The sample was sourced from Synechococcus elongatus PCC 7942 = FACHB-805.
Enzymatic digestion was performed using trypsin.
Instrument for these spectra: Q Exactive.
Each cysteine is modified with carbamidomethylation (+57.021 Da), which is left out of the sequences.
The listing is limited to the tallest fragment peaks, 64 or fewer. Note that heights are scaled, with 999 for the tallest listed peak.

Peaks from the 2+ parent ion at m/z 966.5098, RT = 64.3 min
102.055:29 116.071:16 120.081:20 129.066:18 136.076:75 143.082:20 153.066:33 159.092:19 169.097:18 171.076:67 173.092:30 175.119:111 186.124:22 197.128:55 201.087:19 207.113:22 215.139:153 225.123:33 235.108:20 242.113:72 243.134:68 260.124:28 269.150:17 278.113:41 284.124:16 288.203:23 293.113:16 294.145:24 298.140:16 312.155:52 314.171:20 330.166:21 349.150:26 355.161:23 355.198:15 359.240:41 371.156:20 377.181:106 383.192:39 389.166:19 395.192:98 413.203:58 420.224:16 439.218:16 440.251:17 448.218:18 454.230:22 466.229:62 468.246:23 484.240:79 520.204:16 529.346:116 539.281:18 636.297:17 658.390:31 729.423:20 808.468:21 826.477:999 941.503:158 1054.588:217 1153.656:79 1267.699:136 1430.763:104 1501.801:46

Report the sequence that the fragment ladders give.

The precursor ion (m/z 966.5098, charge 2+) has a neutral mass of 1931.005 Da.

y ladder from the C-terminus, baseline water + proton = 19.018:
y1 175.119: +156.101 = R
y2 288.203: +113.084 = L/I
y3 359.240: +71.037 = A
y5 529.346: +170.106 = tentatively A + V, or G + L/I, order unknown
y6 658.390: +129.044 = E
y7 729.423: +71.033 = A
y8 826.477: +97.054 = P
y9 941.503: +115.026 = D
y10 1054.588: +113.085 = L/I
y11 1153.656: +99.068 = V
y12 1267.699: +114.043 = N
y13 1430.763: +163.064 = Y
y14 1501.801: +71.038 = A
How far from the last y ion to MH+? 430.21 = a gap (residues unknown)

b ions: N-terminus first, starting mass one proton (1.007):
b2 243.134: +242.127 = tentatively E + L/I, or K + N, order unknown
b3 330.166: +87.032 = S

From b 330.166, y 1501.801 and the neutral mass: 101.05 = T

Sequence with mass gaps: [242.127 Da]STAYNVLDPAE[170.106 Da]ALR. L = Leu or Ile.

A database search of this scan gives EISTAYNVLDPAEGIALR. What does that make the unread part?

EI weighs 242.127, for the gap of 242.127.
GI weighs 170.106, for the gap of 170.106.
Peptide mass: 1931.000 Da (calculated).

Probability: 99%
Ions assigned: 826.477 y8; 1054.588 y10; 941.503 y9; 215.139 a2; 1267.699 y12; 529.346 y5; 175.119 y1; 377.181 int(YNV); 1430.763 y13; 1153.656 y11; 484.240 b5-H2O; 136.076 imm Y; 242.113 int(STA-H2O); 243.134 b2; 413.203 b4-H2O; 312.155 b3-H2O; 1501.801 y14; 359.240 y3; 278.113 int(YN); 225.123 b2-H2O; 658.390 y6; 173.092 int(TA); 102.055 a1; 260.124 int(STA); 349.150 int(AYN); 355.161 int(PAEG); 288.203 y2; 468.246 int(PAEGI); 207.113 int(AY-CO); 808.468 y8-H2O; 330.166 b3; 235.108 int(AY); 729.423 y7; 201.087 int(AE); 169.097 int(PA); 448.218 int(AYNV); 539.281 int(PAEGIA); 284.124 int(DPA); 298.140 int(PAE)